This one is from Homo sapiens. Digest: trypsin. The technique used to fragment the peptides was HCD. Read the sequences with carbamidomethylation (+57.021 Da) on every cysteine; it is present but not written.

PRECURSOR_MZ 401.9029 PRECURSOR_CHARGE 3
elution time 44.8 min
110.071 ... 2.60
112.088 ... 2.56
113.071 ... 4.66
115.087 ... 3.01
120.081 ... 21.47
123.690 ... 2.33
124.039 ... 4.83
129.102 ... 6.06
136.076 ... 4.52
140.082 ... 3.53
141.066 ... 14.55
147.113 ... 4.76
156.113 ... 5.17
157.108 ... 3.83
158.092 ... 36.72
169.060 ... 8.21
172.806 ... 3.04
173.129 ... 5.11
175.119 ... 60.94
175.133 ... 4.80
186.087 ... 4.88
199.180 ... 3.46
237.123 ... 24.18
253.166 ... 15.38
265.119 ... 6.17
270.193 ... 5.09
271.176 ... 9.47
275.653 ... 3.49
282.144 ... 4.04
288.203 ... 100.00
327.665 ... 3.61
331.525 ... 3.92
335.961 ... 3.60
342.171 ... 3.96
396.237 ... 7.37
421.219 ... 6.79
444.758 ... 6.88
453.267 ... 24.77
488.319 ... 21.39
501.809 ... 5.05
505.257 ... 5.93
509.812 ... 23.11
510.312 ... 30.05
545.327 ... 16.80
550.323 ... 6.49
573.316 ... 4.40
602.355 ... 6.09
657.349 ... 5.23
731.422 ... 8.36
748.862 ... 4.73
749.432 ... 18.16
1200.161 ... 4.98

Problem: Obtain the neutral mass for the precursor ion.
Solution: That works out to 1202.687 Da: (m/z − 1.00728) × 3.

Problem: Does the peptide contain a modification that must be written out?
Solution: No.

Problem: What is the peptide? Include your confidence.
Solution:
- NAIRFNSLLR | confident, 99%

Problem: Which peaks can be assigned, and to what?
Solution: 112.088 is immonium R-NH3, 120.081 is immonium F, 157.108 is y1-H2O+, 158.092 is a2+, 169.060 is b2-NH3+, 175.119 is y1+, 186.087 is b2+, 270.193 is y2-H2O+, 271.176 is a3+, 282.144 is b3-NH3+, 288.203 is y2+, 444.758 is y7-NH3++, 453.267 is y7++, 488.319 is y4+, 509.812 is y8++, 545.327 is y9++, 602.355 is y5+, 731.422 is y6-H2O+, 749.432 is y6+